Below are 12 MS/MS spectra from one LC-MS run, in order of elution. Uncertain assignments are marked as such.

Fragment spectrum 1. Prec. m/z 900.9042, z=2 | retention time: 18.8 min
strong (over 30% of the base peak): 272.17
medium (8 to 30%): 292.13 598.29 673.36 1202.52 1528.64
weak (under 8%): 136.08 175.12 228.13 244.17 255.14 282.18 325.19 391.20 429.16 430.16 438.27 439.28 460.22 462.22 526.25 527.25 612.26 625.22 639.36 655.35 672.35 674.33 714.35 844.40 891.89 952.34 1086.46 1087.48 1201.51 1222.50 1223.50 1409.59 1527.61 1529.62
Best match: no reliable match

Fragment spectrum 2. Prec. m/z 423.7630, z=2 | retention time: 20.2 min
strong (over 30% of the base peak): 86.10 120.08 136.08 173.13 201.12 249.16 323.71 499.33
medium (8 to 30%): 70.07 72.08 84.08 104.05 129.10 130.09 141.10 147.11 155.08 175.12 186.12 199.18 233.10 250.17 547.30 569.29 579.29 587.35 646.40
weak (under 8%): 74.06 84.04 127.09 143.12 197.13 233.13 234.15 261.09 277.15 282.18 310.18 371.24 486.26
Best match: SIFPVRK 35%
Marked peaks:
70.07 P immonium
72.08 V immonium
84.08 K-NH3 immonium
86.10 L/I immonium
120.08 F immonium
129.10 y1-H2O
130.09 y1-NH3
147.11 y1
173.13 a2
197.13 int PV
201.12 b2
250.17 y4^2
323.71 y5^2
499.33 y4
646.40 y5

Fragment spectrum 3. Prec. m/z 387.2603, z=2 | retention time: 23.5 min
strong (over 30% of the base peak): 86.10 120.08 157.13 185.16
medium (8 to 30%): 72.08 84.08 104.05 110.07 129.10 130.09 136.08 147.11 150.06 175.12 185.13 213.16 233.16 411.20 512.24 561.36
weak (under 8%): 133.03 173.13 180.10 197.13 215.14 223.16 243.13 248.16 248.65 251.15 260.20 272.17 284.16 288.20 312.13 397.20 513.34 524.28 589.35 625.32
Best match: no confident match

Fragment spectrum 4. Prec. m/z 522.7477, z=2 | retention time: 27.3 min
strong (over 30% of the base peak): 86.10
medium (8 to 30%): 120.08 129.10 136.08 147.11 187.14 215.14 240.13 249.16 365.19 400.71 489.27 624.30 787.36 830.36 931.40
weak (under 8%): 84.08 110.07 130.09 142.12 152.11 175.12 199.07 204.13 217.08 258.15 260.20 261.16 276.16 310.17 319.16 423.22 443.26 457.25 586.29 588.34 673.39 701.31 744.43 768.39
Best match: LTEDYFEK 98%
Chemical formula: C48H69N9O17 | Monoisotopic mass: 1043.4811 Da | Share of listed intensity explained: 59% | Protein: Eukaryotic translation initiation factor 3 subunit L (PSYICH_LOCUS8892, A0A9P0CTX8) | Protein's organism: Psylliodes chrysocephalus
Marked peaks:
84.08 K-NH3 immonium
86.10 L/I immonium
120.08 F immonium
129.10 y1-H2O
130.09 y1-NH3
136.08 Y immonium
147.11 y1
187.14 a2
215.14 b2
258.15 y2-H2O
276.16 y2
423.22 y3
586.29 y4
701.31 y5
830.36 y6
931.40 y7

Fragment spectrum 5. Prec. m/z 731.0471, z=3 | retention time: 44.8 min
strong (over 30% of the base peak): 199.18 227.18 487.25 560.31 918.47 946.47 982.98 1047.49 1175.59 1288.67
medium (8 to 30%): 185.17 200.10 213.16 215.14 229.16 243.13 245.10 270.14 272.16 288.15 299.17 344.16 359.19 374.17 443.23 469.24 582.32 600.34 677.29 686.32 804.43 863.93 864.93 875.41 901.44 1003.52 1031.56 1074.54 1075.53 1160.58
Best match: KIISSSGMNIITADNLDEAAK 70%; else IISSSGMNIITADNLDEAAKK 20%
More than one peptide fits the precursor and some of the fragments.
Marked peaks (top candidate):
270.14 int ISS-H2O
272.16 y3-NH3
288.15 int ISS
804.43 b8
875.41 y8
918.47 b9
1031.56 b10
1047.49 y10
1160.58 y11

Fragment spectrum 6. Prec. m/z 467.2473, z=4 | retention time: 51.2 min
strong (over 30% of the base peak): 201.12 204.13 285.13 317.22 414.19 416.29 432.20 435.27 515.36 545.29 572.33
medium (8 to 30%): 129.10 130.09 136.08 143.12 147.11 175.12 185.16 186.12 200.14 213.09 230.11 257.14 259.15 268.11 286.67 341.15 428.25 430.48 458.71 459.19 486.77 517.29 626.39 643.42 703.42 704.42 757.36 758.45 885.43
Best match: unassigned

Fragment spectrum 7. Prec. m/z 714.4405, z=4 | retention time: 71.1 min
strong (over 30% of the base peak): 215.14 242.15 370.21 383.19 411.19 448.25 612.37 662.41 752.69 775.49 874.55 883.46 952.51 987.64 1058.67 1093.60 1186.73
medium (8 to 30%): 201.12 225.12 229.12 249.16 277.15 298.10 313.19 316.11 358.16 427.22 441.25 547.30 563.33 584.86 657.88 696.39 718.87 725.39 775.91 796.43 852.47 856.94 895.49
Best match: no reliable match

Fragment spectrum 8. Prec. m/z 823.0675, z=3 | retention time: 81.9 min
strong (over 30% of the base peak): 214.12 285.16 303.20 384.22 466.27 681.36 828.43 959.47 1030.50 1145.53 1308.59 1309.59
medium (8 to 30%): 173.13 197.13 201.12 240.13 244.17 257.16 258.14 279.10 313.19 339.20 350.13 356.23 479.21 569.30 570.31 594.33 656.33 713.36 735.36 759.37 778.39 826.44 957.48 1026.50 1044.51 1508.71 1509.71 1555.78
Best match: not identified

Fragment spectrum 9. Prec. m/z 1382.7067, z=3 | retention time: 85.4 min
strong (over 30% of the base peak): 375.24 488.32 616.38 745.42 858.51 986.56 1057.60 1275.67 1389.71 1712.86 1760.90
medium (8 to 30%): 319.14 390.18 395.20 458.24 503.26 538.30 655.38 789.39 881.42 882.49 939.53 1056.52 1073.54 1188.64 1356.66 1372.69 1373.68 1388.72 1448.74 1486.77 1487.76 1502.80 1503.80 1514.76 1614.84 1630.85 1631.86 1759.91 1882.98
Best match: unidentified

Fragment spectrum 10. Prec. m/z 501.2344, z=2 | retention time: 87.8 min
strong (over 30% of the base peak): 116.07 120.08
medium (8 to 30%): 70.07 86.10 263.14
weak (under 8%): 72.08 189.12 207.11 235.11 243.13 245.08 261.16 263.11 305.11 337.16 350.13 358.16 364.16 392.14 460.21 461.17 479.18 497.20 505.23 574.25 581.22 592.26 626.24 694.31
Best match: FSFDELFP 80%
Marked peaks:
70.07 P immonium
86.10 L/I immonium
116.07 y1
120.08 F immonium
207.11 a2
235.11 b2
243.13 int EL
245.08 int DE
261.16 int LF
263.14 y2
350.13 int SFD
358.16 int DEL
364.16 b3-H2O
392.14 int FDE
479.18 int SFDE
497.20 b4
505.23 int FDEL
626.24 b5

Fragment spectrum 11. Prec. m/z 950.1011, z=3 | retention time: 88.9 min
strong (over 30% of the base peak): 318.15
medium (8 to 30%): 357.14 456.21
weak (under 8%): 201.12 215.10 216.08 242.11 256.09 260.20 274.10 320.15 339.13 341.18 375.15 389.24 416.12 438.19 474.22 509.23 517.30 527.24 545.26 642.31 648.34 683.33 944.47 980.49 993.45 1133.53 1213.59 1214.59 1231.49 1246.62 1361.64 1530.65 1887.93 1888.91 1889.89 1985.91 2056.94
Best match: no confident match

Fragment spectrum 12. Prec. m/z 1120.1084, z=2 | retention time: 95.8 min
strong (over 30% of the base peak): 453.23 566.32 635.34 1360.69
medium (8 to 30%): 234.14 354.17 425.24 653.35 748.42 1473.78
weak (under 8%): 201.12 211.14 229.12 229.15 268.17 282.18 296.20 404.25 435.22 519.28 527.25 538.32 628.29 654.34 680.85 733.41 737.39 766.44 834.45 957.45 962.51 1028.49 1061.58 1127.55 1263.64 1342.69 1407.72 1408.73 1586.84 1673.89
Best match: not identified

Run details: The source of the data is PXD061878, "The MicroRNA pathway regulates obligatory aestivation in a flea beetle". Organism of origin: Psylliodes chrysocephalus. The study asks whether the microRNA pathway regulates obligatory summer dormancy (aestivation) in the cabbage stem flea beetle. Female adults fed dsRNA against Dicer-1 and Drosha, or control dsRNA against GFP, were sampled before aestivation (5 days) and during aestivation (15 days), with controls also at 30 days. Whole-body proteomes were compared by label-free quantification. Sample conditions: material: whole body, adult females (pool of 4). The enzyme used for digestion was trypsin. The instrument was Q Exactive, and the fragmentation method was HCD.